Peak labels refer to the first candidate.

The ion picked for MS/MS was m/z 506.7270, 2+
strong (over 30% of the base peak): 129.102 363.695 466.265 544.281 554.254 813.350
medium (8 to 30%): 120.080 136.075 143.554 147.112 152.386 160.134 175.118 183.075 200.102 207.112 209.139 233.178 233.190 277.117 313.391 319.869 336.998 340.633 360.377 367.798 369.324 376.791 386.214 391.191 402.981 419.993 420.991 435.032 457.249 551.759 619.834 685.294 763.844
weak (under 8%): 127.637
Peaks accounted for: 175.118 y1 +R | 391.191 y3 +SE | 554.254 y4 +Y | 685.294 y5 +M | 813.350 y6 +Q | 200.102 b2 +AQ | 183.075 b2-NH3 | 136.075 Y immonium
Proposed peptide: AQQMYSER - secure
Modifications: none | Formula: C41H65N13O15S | Theoretical neutral mass: 1011.4444 Da | Mass error: -4.9 ppm | Matched intensity: 33% | Backbone bonds with an ion: 5 of 7 | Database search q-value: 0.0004 | Order not fixed by the main ion series: A1-Q2, S6-E7

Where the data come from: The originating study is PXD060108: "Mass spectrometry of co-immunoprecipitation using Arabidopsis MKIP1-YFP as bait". organism=Arabidopsis thaliana. Conditions of this sample: strain: Col-0; extract: anti-YFP co-immunoprecipitate. The sample was digested using trypsin. Measurements were performed with Q Exactive as the instrument. Charge deconvolution was applied to those fragments whose charge was readable.